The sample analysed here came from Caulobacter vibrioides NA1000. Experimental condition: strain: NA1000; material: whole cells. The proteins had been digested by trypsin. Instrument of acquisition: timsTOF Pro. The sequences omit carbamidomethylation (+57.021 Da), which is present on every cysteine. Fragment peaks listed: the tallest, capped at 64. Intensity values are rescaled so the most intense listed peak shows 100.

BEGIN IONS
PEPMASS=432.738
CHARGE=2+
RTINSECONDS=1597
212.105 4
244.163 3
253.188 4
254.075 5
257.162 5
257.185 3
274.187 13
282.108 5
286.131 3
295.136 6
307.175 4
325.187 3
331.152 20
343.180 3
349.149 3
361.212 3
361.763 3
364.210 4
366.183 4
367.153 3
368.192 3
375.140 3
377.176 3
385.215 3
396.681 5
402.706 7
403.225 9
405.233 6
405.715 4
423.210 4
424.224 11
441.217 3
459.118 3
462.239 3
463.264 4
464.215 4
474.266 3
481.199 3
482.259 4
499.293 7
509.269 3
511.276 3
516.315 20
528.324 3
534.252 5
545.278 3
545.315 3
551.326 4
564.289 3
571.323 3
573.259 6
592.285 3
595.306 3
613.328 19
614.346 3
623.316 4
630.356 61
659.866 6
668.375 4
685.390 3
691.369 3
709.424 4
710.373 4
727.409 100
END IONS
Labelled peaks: [(257.162, "y2-NH3"), (274.187, "y2"), (325.187, "int. PNI"), (331.152, "b3-H2O"), (364.210, "y6^2+"), (385.215, "y3-H2O"), (403.225, "y3"), (424.224, "parent-NH3^2+"), (462.239, "b4"), (499.293, "y4-NH3"), (516.315, "y4"), (613.328, "y5-NH3"), (630.356, "y5"), (710.373, "y6-NH3"), (727.409, "y6")]
Candidate sequences: {"HPNIEVR": "99%"}
Mods: none; Chemical formula: C37H61N13O11; Theoretical neutral mass: 863.4613 Da; Matched intensity: 60%; Precursor neutral mass: 863.461 Da; Specificity: one end was not made by the enzyme; Residues the ladder does not order: V6-R7